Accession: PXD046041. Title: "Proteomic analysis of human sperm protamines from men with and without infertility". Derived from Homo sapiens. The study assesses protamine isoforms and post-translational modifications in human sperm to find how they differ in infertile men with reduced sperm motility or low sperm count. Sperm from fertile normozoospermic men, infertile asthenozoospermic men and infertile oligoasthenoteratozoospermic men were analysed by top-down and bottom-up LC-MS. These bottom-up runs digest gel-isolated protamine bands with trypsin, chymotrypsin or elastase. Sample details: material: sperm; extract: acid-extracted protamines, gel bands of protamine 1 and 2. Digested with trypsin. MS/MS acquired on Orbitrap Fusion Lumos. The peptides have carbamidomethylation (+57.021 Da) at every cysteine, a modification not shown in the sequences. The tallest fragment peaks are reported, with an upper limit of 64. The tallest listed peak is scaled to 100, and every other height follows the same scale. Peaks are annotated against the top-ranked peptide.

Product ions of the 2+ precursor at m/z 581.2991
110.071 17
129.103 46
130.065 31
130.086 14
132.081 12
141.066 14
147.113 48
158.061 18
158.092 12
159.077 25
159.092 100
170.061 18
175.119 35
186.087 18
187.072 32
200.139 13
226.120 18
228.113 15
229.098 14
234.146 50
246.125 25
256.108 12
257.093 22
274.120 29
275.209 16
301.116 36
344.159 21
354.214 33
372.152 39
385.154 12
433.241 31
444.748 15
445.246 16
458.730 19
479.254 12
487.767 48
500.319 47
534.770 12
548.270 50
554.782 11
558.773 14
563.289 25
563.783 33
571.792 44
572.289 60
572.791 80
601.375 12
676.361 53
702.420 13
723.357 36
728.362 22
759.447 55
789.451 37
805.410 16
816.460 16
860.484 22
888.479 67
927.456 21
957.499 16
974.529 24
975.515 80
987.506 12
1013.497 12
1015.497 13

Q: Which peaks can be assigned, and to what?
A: 147.113 y1, 275.209 y2, 500.319 y4, 601.375 y5, 702.420 y6, 759.447 y7, 888.479 y8, 444.748 y8^2, 975.515 y9, 274.120 b2, 1015.497 b9, 129.103 y1-18, 130.086 y1-17, 957.499 y9-18, 479.254 y9-18^2, 256.108 b2-18, 385.154 b3-18, 246.125 a2, 572.289 prec-18^2, 572.791 prec-17^2, 354.214 internal-PQK, 159.092 imm W, 445.246 y8^2 M+1

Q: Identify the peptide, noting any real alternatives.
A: WSEGTTPQKK (near certain, 99%)